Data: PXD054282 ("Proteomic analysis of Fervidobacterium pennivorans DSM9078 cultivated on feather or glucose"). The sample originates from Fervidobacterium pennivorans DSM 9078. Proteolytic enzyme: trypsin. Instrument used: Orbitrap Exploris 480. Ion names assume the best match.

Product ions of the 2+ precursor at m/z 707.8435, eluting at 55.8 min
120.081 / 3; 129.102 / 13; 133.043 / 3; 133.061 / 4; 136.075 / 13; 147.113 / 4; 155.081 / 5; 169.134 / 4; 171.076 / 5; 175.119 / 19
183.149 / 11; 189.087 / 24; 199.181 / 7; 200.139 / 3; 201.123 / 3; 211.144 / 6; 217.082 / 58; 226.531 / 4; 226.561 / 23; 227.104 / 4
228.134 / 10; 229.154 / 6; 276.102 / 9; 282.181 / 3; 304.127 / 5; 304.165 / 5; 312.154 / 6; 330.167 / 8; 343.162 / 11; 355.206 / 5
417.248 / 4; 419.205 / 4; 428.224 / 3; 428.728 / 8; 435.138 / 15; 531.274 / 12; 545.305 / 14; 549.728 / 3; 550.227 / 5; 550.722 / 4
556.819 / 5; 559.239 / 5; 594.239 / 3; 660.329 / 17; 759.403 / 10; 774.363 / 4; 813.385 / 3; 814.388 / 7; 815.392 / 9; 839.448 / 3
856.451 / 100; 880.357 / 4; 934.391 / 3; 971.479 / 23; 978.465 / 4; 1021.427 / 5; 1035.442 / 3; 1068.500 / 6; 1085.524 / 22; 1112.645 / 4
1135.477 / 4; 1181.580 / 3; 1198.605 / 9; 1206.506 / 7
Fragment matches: 175.12 = y1+ +R, 304.17 = y2+ +E, 417.25 = y3+ +L, 545.31 = y4+ +Q, 660.33 = y5+ +D, 759.40 = y6+ +V, 856.45 = y7+ +P, 428.73 = y7++, 971.48 = y8+ +D, 1085.52 = y9+ +N, 1198.61 = y10+ +L, 217.08 = b2+ +SE, 330.17 = b3+ +L, 559.24 = b5+ +ND, 1068.50 = y9-NH3+, 1181.58 = y10-NH3+, 312.15 = b3-H2O+, 189.09 = a2+, 200.14 = internal LN-CO, 228.13 = internal LN, 343.16 = internal LND
Best match: SELNDPVDQLER
Estimated confidence: 0.99
Modified residues: none
Calculated monoisotopic mass: 1413.6736 Da
Explained intensity: 59%
Cleavages seen: 10 of 11
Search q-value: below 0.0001
From protein: Lysine--tRNA ligase (lysS, H9UDF1)
Precursor neutral mass: 1413.672 Da